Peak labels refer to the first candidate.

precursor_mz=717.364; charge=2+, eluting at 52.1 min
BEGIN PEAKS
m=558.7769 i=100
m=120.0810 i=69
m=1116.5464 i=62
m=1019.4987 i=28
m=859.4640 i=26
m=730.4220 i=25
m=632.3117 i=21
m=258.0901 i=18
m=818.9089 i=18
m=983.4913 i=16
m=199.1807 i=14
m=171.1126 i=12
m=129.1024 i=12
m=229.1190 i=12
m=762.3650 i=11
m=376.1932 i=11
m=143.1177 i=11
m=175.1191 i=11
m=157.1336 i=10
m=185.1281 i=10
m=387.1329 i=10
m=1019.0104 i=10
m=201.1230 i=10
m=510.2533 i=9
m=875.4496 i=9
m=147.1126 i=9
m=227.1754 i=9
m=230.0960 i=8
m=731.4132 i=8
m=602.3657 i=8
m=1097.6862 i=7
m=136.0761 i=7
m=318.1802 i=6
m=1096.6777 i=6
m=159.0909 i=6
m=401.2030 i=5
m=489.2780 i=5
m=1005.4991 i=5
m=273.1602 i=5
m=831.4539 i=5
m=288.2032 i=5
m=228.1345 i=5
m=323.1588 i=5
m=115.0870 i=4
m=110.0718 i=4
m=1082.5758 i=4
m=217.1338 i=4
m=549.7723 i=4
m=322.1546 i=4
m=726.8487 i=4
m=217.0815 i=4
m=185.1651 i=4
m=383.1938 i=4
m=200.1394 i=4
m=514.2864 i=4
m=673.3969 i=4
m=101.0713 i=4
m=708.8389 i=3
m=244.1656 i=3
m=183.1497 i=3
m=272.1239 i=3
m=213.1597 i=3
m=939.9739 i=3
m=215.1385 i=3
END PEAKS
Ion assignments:
175.1191	y1 +R
376.1932	y3 +NS
489.2780	y4 +I
602.3657	y5 +L
673.3969	y6 +A
730.4220	y7 +G
859.4640	y8 +E
1019.4987	y9 +C[+57.0215]
510.2533	y9++
1116.5464	y10 +P
558.7769	y10++
632.3117	y11++ +F
171.1126	b2 +GL
318.1802	b3 +F
549.7723	y10-H2O++
143.1177	a2
157.1336	int AL-CO
185.1281	int AL
199.1807	int LI-CO
200.1394	int IN-CO
227.1754	int LI
228.1345	int IN
230.0960	int PC[+57.0215]-CO
258.0901	int PC[+57.0215]
387.1329	int PC[+57.0215]E
120.0810	imm F
Assignment: GLFPC[+57.0215]EGALINSR [firm, 99%]
Modified residues: carbamidomethylation on C5 | Chemical formula: C62H100N18O19S | Calculated monoisotopic mass: 1432.7133 Da | Matched intensity: 68% | Bonds covered: 10 of 12 | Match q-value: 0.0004 | Protein match: Peptidase S1 domain-containing protein (PSYICH_LOCUS7612, A0A9P0GAG3) | Species: Psylliodes chrysocephalus | Neutral mass: 1432.713 Da | Residues whose order the peaks leave open: G1-L2, N11-S12

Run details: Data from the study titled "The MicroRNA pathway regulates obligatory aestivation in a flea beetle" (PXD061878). The sample analysed here came from Psylliodes chrysocephalus. Experimental condition: material: whole body, adult females (pool of 4). Proteolytic enzyme: trypsin. Peptides were fragmented with HCD and the spectra were recorded on Q Exactive.